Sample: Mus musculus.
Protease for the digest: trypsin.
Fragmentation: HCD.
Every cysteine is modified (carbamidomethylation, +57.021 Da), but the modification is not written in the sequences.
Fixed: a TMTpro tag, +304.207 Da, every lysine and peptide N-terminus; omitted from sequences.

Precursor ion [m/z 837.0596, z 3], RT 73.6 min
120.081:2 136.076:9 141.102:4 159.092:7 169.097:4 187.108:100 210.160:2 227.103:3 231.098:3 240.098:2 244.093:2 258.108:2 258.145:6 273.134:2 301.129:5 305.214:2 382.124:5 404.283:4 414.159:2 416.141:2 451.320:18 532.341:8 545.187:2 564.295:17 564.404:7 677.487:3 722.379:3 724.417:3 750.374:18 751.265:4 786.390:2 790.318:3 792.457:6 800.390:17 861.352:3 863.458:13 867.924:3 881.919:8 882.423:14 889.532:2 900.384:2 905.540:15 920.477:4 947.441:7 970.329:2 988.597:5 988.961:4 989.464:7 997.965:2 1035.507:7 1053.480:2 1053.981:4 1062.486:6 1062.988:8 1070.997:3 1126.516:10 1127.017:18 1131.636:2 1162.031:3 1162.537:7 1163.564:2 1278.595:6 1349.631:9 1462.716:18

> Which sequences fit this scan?
GSDWLGDQDAIHYMTEQAPA
Confidence: firm, 99%
Alternative assignments: none in contention

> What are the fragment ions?
136.076 is imm Y, 159.092 is imm W, 169.097 is y2-H2O, 187.108 is y2, 231.098 is int. TE, 240.098 is int. EQ-H2O, 244.093 is int. DQ, 258.108 is int. EQ, 258.145 is y3, 273.134 is int. HY-CO, 301.129 is int. HY, 305.214 is intact tag, 416.141 is int. GDQD, 564.295 is b3, 722.379 is a4, 750.374 is b4, 800.390 is b12 2+, 863.458 is b5, 881.919 is b13 2+, 882.423 is b13 2+ isotope, 920.477 is b6, 947.441 is b14 2+, 988.961 is b15-H2O 2+, 989.464 is b15-H2O 2+ isotope, 997.965 is b15 2+, 1035.507 is b7, 1053.480 is b16-H2O 2+, 1053.981 is b16-NH3 2+, 1062.486 is b16 2+, 1062.988 is b16 2+ isotope, 1126.516 is b17 2+, 1127.017 is b17 2+ isotope, 1162.031 is b18 2+, 1162.537 is b18 2+ isotope, 1163.564 is b8, 1278.595 is b9, 1349.631 is b10, 1462.716 is b11

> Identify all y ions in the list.
y2 and y3.